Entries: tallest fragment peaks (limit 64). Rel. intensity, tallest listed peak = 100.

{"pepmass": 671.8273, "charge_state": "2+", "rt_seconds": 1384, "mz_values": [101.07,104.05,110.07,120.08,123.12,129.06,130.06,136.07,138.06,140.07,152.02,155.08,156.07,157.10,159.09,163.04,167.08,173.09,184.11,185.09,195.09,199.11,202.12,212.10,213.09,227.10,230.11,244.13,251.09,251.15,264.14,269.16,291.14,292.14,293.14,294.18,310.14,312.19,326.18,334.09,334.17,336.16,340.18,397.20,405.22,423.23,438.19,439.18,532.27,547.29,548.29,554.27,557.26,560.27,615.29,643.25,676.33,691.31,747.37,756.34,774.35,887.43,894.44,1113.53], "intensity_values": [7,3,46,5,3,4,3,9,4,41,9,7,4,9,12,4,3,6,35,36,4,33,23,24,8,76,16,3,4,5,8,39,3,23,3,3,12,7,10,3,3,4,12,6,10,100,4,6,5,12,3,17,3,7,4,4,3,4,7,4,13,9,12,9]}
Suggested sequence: QTPEIGYMPGHL
Confidence: secure, 99%
Mods: none
Formula: C60H91N15O18S
Calculated mass: 1341.6387 Da
Mass error: +1.0 ppm
Backbone bonds with an ion: 7 of 11
Measured neutral mass: 1341.640 Da
Order taken from the database: Q1-T2, P3-E4, G6-Y7, H11-L12
Peak assignments: 423.23: y4, 227.10: internal-PE, 110.07: imm. H, 269.16: y2, 199.11: internal-TP, 212.10: b2-H2O, 202.12: a2, 292.14: internal-PGH, 554.27: y5, 230.11: b2, 774.35: y7, 340.18: internal-PEI, 405.22: y4-H2O, 326.18: y3, 1113.53: y10, 136.07: imm. Y, 887.43: y8, 213.09: b2-NH3, 101.07: a1, 155.08: internal-PG, 560.27: internal-PEIGY, 397.20: internal-PEIG, 439.18: b4-NH3, 251.15: y2-H2O, 691.31: internal-PEIGYM, 438.19: b4-H2O, 195.09: internal-GH, 104.05: imm. M, 334.17: internal-IGY

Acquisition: Enzyme: trypsin. The method of fragmentation was HCD.